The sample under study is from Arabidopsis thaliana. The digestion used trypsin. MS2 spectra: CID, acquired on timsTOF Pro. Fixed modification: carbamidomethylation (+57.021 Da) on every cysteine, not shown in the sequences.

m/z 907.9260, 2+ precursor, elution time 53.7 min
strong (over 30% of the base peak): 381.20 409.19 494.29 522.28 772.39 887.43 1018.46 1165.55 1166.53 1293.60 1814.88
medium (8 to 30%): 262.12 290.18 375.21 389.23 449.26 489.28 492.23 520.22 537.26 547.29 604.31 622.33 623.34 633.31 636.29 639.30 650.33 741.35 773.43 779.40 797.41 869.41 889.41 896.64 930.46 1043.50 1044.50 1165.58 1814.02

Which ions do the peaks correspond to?
489.28 y5, 604.31 y6 +D, 772.39 y8 +PA, 887.43 y9 +D, 1018.46 y10 +M, 1165.55 y11 +F, 1293.60 y12 +Q, 262.12 b3 +GFG, 409.19 b4 +F, 522.28 b5 +I, 650.33 b6 +Q, 797.41 b7 +F, 869.41 y9-18, 633.31 b6-17, 779.40 b7-18, 381.20 a4, 1814.88 precursor

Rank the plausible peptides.
GFGFIQFMDPADAAEAK
P(correct): 0.99
Not ruled out: -

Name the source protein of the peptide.
Serine/arginine-rich SC35-like splicing factor SCL30A (SCL30A, Q9LHP2), residues 79 to 95; it is shared, with other genes numbering 1.

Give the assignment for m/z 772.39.
For m/z 772.39, the assignment is y8: the last 8 residues (PADAAEAK), charge 1+.

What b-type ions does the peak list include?
b3, b4, b5, b6 and b7.